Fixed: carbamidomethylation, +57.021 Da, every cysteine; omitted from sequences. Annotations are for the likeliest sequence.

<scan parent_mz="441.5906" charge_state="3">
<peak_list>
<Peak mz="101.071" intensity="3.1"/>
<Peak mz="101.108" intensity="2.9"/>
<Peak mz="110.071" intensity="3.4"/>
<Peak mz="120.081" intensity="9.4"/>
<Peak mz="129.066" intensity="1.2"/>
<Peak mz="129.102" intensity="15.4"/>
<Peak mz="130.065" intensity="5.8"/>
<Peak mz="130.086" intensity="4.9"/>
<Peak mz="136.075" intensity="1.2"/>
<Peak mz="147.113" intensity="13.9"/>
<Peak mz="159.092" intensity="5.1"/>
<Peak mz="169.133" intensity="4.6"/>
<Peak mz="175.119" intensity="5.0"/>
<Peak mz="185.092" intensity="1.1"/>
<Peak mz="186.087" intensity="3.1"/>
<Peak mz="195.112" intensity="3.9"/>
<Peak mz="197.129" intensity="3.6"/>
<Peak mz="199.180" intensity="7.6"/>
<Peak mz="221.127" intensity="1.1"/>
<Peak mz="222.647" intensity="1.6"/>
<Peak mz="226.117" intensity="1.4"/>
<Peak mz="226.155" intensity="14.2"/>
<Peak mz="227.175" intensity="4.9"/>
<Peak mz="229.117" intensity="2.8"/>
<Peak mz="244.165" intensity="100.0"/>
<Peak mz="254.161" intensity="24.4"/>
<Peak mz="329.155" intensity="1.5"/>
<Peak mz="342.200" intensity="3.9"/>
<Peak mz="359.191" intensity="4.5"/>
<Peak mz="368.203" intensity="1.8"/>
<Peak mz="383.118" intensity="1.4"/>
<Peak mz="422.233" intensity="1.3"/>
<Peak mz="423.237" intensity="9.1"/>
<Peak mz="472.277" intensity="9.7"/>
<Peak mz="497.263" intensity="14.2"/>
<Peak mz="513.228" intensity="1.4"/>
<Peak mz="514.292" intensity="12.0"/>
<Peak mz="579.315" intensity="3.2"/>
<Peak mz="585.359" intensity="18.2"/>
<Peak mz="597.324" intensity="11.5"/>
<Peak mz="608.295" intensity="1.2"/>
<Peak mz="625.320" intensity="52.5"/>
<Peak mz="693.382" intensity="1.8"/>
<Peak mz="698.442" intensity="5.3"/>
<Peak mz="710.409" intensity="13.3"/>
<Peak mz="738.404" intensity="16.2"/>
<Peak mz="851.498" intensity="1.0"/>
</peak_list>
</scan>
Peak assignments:
147.11: y1
244.17: y2
359.19: y3
472.28: y4
585.36: y5
698.44: y6
254.16: b2
497.26: b4
625.32: b5
738.40: b6
129.10: y1-H2O
130.09: y1-NH3
226.16: y2-H2O
422.23: b3-H2O
608.30: b5-NH3
597.32: a5
710.41: a6
186.09: internal GQ
199.18: internal IL-CO
227.18: internal IL
229.12: internal LD
342.20: internal LLD
101.07: Imm-Q
101.11: Imm-K
159.09: Imm-W
Best candidate: RPWGQILLDPK (confident, 99%)
Modified residues: none; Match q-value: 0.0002; Precursor neutral mass: 1321.750 Da; Residues the ladder does not order: R1-P2, W3-G4

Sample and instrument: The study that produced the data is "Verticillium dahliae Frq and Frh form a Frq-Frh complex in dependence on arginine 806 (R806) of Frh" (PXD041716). The sample was sourced from Verticillium dahliae JR2. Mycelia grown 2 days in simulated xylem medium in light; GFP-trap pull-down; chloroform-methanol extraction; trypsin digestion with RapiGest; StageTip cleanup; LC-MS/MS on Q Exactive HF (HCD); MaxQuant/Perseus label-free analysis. Sample conditions: strain: JR2; material: mycelium; medium: simulated xylem medium; time: 2 days; extract: GFP pull-down eluate. Protein digestion was performed with trypsin. Tandem mass spectra were obtained on Q Exactive HF. Fragments with a clear isotope pattern were recalculated as singly charged ions.